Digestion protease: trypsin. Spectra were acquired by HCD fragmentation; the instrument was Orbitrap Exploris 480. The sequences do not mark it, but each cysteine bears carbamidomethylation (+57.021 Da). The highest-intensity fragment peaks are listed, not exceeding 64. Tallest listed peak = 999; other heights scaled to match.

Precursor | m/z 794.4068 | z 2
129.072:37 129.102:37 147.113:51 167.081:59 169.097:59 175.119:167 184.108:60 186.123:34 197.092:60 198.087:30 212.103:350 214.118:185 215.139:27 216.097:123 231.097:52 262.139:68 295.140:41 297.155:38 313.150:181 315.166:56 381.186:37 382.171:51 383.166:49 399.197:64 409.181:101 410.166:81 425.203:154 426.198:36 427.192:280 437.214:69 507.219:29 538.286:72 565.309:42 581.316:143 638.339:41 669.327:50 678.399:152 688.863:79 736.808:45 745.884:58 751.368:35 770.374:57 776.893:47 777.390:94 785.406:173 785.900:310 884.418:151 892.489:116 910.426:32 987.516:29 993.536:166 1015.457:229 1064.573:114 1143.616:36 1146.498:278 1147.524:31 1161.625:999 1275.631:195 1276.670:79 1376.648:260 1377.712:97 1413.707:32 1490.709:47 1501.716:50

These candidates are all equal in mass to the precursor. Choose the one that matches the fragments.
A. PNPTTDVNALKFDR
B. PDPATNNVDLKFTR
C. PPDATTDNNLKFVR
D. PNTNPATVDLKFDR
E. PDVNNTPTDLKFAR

Choice D (PNTNPATVDLKFDR).

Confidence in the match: 0.99
Peaks accounted for: 175.119 -> y1 | 437.214 -> y3 | 565.309 -> y4 | 678.399 -> y5 | 892.489 -> y7 | 993.536 -> y8 | 1064.573 -> y9 | 1161.625 -> y10 | 581.316 -> y10^2+ | 638.339 -> y11^2+ | 688.863 -> y12^2+ | 745.884 -> y13^2+ | 212.103 -> b2 | 313.150 -> b3 | 427.192 -> b4 | 910.426 -> b9 | 1413.707 -> b13 | 1143.616 -> y10-18 | 295.140 -> b3-18 | 409.181 -> b4-18 | 410.166 -> b4-17 | 507.219 -> b5-17 | 777.390 -> b8-18 | 184.108 -> a2 | 399.197 -> a4 | 785.406 -> precursor-18^2+ | 785.900 -> precursor-17^2+ | 169.097 -> int(PA) | 198.087 -> int(NT-18) | 216.097 -> int(NT)